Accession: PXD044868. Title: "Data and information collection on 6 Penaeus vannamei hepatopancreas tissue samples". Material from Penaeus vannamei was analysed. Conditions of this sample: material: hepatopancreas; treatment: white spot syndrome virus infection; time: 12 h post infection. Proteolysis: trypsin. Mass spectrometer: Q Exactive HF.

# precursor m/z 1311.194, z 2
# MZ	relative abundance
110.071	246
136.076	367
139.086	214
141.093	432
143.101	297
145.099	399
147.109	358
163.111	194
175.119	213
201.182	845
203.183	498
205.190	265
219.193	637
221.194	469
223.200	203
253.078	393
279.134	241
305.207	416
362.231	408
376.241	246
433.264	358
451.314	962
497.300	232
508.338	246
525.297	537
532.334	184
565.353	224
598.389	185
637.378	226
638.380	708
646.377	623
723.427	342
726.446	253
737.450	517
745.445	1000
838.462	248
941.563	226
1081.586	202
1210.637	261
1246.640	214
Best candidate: [iTRAQ8plex]-GYLVTQDELDQTLDQFK[iTRAQ8plex] (prob. 99%)
Mods: an iTRAQ 8-plex tag on the N-terminus and an iTRAQ 8-plex tag on K17; Chemical formula: C103[13C]14H185N27[15N]2O38; Calculated mass: 2620.3846 Da; Bond coverage: 9 of 16; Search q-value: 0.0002; Precursor neutral mass: 2620.373 Da
Peak annotations: 136.076 immonium Y; 362.231 b1+; 451.314 y1+; 497.300 a2+; 525.297 b2+; 598.389 y2+; 638.380 b3+; 726.446 y3+; 737.450 b4+; 1081.586 b7+; 1210.637 b8+